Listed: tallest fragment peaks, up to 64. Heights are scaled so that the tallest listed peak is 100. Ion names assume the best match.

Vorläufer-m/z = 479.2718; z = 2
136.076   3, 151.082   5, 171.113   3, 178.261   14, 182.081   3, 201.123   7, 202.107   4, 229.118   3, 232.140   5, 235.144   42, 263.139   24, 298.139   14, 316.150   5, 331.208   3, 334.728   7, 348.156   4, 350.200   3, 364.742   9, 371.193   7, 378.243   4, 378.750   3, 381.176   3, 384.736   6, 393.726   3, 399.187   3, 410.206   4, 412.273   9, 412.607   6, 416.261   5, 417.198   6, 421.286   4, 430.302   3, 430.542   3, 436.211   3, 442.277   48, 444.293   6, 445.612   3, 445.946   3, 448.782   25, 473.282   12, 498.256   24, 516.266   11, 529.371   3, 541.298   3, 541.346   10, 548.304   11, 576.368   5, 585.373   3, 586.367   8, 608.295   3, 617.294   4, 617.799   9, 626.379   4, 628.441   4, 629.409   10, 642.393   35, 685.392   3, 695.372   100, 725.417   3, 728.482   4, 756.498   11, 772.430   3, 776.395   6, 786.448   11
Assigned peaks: b(3)-H2O at 298.139 | b(3) at 316.150 | y(7)²⁺ at 378.243 | b(4)-H2O at 399.187 | b(4) at 417.198 | y(4) at 442.277 | b(5)-H2O at 498.256 | b(5) at 516.266 | y(5) at 541.346 | y(6) at 642.393
Peptide call: DSITVPVAR
Certainty: confident
Other candidates: nothing close
Precursor error: -0.1 ppm; Matched intensity: 26%; Bonds covered: 4 of 8; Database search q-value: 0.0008; Protein's organism: Homo sapiens; Order not fixed by the main ion series: D1-S2, P6-R9

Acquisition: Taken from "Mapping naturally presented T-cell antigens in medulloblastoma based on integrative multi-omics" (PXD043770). Derived from Homo sapiens. Experimental condition: material: brain tumor tissue; clinical group: medulloblastoma; extract: HLA class I immunoprecipitation (W6/32). A protease was not used on the sample before the peptides were measured. The fragmentation method was CID, and the measurements were made on Orbitrap Fusion Lumos.